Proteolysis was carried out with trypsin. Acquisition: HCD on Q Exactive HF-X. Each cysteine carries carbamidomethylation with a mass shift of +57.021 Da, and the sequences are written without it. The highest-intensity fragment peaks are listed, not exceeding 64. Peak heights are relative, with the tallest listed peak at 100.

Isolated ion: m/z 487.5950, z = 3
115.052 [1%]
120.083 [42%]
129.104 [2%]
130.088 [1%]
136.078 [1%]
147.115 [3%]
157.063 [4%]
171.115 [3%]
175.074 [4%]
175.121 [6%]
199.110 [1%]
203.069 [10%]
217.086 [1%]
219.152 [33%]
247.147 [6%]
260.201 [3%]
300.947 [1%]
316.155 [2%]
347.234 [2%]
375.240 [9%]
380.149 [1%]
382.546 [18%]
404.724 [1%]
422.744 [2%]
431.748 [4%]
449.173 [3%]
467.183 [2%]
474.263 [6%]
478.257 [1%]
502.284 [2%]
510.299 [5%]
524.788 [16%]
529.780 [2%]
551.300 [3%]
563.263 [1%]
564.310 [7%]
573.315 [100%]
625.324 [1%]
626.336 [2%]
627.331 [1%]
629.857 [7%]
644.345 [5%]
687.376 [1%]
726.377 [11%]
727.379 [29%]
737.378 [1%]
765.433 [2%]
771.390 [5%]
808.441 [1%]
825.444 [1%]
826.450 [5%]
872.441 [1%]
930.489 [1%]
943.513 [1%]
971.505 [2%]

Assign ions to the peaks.
| m/z | ion |
|---|---|
| 175.121 | y(1) |
| 375.240 | y(3) |
| 644.345 | y(6) |
| 474.263 | y(8)++ |
| 524.788 | y(9)++ |
| 573.315 | y(10)++ |
| 382.546 | y(10)+++ |
| 629.857 | y(11)++ |
| 687.376 | y(12)++ |
| 203.069 | b(2) |
| 316.155 | b(3) |
| 971.505 | b(9) |
| 626.336 | y(6)-H2O |
| 930.489 | y(8)-NH3 |
| 564.310 | y(10)-H2O++ |
| 175.074 | a(2) |
| 943.513 | a(9) |
| 171.115 | internal PT-CO |
| 199.110 | internal PT |
| 217.086 | internal DT |
| 502.284 | internal PTFR |
| 120.083 | imm(F) |

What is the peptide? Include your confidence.
SDIPTFRPGDTVR
Est. probability: 0.99